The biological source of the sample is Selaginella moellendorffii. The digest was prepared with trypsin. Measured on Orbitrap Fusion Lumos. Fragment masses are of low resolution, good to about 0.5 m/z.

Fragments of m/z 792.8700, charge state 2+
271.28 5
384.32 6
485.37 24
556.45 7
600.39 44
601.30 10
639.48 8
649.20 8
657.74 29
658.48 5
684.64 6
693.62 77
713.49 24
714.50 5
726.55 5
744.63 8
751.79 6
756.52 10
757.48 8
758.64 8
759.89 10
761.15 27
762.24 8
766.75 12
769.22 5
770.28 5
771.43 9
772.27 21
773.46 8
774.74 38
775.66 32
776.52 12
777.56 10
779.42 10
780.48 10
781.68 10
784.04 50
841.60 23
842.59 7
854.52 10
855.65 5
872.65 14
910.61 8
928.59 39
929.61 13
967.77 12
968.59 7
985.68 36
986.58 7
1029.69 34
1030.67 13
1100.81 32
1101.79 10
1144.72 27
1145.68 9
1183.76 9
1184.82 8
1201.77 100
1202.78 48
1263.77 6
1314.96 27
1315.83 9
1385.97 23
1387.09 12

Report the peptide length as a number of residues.
It contains 14 residues.

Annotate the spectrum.
271.28 [b3], 384.32 [b4], 485.37 [y3], 556.45 [b6], 600.39 [y4], 601.30 [y4 13C], 639.48 [b7-H2O], 649.20 [y11-H2O(2+)], 684.64 [y12-H2O(2+)], 693.62 [y12(2+)], 713.49 [y5], 714.50 [y5 13C], 726.55 [b8-H2O], 744.63 [b8], 784.04 [precursor-H2O(2+)], 841.60 [y6], 842.59 [y6 13C], 854.52 [b9-H2O], 872.65 [b9], 910.61 [y7-H2O], 928.59 [y7], 929.61 [y7 13C], 967.77 [b10-H2O], 985.68 [b10], 986.58 [b10 13C], 1029.69 [y8], 1030.67 [y8 13C], 1100.81 [b11], 1101.79 [b11 13C], 1144.72 [y9], 1145.68 [y9 13C], 1183.76 [y10-H2O], 1184.82 [y10-H2O 13C], 1201.77 [y10], 1202.78 [y10 13C], 1263.77 [b12], 1314.96 [y11], 1315.83 [y11 13C], 1385.97 [y12], 1387.09 [y12 13C]

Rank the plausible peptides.
  AQALGDTSQLDYM(ox)R | 0.99

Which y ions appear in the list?
y3, y4, y5, y6, y7, y8, y9, y10, y11 and y12.

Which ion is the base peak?
m/z 1201.77 corresponds to y10, i.e. the last 10 residues (GDTSQLDYMR), charge 1+.

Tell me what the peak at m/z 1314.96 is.
The ion observed at m/z 1314.96 is y11. It represents the last 11 residues (LGDTSQLDYMR), charge 1+.

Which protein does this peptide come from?
Uncharacterized protein CR88-2 (CR88-2, D8TAK0), residues 686 to 699 (other genes whose proteins hold it: 1).